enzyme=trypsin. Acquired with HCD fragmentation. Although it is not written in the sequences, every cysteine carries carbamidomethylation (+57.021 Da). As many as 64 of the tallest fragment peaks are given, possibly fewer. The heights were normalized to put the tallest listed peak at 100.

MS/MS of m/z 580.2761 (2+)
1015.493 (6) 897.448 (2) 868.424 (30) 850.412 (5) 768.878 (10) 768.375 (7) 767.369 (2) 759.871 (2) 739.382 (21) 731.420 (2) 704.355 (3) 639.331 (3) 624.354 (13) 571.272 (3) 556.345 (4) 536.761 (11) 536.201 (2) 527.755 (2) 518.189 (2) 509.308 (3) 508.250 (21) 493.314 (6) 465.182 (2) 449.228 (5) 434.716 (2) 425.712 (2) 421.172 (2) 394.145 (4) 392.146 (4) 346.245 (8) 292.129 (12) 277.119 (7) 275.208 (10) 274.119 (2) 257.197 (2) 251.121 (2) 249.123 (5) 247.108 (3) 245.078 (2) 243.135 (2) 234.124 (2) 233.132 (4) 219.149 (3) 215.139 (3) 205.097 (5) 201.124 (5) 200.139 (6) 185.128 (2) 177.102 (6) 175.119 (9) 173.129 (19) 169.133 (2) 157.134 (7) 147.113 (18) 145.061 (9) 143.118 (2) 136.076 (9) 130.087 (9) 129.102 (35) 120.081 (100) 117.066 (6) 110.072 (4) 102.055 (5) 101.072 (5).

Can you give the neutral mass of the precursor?
1158.538 Da, calculated as (m/z − 1.00728) × 2.

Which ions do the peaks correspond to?
147.113: y1 +K; 275.208: y2 +K; 346.245: y3 +A; 493.314: y4 +F; 624.354: y5 +M; 739.382: y6 +D; 868.424: y7 +E; 434.716: y7²⁺; 1015.493: y8 +F; 508.250: y8²⁺; 536.761: y9²⁺ +G; 145.061: b2 +SG; 292.129: b3 +F; 421.172: b4 +E; 536.201: b5 +D; 129.102: y1-H2O; 130.087: y1-NH3; 257.197: y2-H2O; 850.412: y7-H2O; 425.712: y7-H2O²⁺; 527.755: y9-H2O²⁺; 274.119: b3-H2O; 518.189: b5-H2O; 117.066: a2; 571.272: prec-H2O²⁺; 177.102: GF-CO internal; 200.139: AK internal; 205.097: GF internal; 245.078: ED internal; 249.123: FE-CO internal; 277.119: FE internal; 392.146: FED internal; 394.145: DMF internal; 465.182: DMFA internal; 102.055: immonium E; 120.081: immonium F

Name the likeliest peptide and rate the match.
SGFEDMFAKK
Estimated confidence: 0.99

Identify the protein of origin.
E3 SUMO-protein ligase RanBP2 (RANBP2, P49792), residues 1534 to 1543.